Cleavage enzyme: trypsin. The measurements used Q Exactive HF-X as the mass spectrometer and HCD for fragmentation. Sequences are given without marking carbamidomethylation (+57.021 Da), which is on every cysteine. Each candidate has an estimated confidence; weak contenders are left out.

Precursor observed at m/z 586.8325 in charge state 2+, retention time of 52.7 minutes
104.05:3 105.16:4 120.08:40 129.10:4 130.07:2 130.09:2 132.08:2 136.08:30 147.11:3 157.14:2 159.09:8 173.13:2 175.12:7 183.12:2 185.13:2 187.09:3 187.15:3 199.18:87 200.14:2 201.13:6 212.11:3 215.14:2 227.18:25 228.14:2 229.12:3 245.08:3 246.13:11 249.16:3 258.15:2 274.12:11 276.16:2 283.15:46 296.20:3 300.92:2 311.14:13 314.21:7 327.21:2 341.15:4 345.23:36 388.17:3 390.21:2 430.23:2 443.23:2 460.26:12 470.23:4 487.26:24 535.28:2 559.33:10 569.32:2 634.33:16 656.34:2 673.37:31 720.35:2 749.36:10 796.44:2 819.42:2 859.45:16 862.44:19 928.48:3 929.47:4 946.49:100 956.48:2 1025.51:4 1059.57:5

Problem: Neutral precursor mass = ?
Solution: By the relation M = (m/z − 1.00728) × 2, M is 1171.650 Da.

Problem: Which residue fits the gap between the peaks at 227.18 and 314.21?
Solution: The interval measures 87.03 and matches serine (S), residue mass 87.03.

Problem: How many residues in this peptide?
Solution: Residues: 10.

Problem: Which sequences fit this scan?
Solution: LISWNVN[Deamidated]GIR [very high]

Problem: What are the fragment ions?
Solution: 175.12 y1; 345.23 y3; 460.26 y4; 559.33 y5; 673.37 y6; 859.45 y7; 430.23 y7(2+); 946.49 y8; 1059.57 y9; 227.18 b2; 314.21 b3; 443.23 y4-NH3; 656.34 y6-NH3; 928.48 y8-H2O; 929.47 y8-NH3; 296.20 b3-H2O; 199.18 a2; 173.13 int. IS-CO; 183.12 int. IS-H2O; 201.13 int. IS; 246.13 int. SW-CO; 274.12 int. SW; 388.17 int. SWN; 159.09 Imm-W